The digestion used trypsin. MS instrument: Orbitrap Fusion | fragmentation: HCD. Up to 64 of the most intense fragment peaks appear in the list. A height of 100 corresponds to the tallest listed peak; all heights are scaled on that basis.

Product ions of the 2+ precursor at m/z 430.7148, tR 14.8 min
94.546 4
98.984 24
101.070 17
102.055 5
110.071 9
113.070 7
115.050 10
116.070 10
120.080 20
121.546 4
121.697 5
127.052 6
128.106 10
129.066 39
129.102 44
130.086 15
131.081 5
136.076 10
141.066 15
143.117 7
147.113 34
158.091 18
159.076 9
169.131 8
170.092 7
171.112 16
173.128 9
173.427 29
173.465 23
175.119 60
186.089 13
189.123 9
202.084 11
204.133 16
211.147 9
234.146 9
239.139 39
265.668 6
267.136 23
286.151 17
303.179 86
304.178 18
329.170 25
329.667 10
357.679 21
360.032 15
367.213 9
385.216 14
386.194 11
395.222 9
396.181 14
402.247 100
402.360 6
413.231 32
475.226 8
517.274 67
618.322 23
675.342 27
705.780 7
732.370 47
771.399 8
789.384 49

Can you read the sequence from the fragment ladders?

The precursor at m/z 430.7148 with charge 2+ has a neutral mass of 859.415 Da.

With water plus a proton (19.018) as the starting point, the y ladder from the C-terminus reads:
y1 175.119: +156.101 = R
y ion 303.179: +128.060 = tentatively Q, or A + G, order unknown
y ion 402.247: +99.068 = V
y ion 517.274: +115.027 = D
y ion 618.322: +101.048 = T
y ion 675.342: +57.020 = G
y ion 732.370: +57.028 = G
y ion 789.384: +57.014 = G
Last y ion to MH+: 71.04 = A

b-ion series, N-terminus onward, starting at 1.007 (a proton):
b ion 129.066: +128.059 = tentatively Q, or A + G, order unknown
b ion 186.089: +57.023 = G

Result: AGGGTDV<gap 128.060>R, incomplete where a mass is shown.

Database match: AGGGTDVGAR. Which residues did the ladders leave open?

- GA: calculated 128.059, observed 128.060
Calculated mass 859.415 Da; observed 859.415 Da.

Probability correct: 0.99
Labelled peaks: y_1 (175.12) | y_3 (303.18) | y_4 (402.25) | y_5 (517.27) | y_6 (618.32) | y_7 (675.34) | y_8 (732.37) | y_9 (789.38) | b_2 (129.07) | b_3 (186.09) | y_3-NH3 (286.15) | y_4-NH3 (385.22) | y_7-H2O++ (329.17) | y_7-NH3++ (329.67) | y_8-H2O++ (357.68) | y_9-H2O++ (386.19) | a_2 (101.07) | a_3 (158.09) | GG internal (115.05) | GT-CO internal (131.08) | GT-H2O internal (141.07) | GT internal (159.08)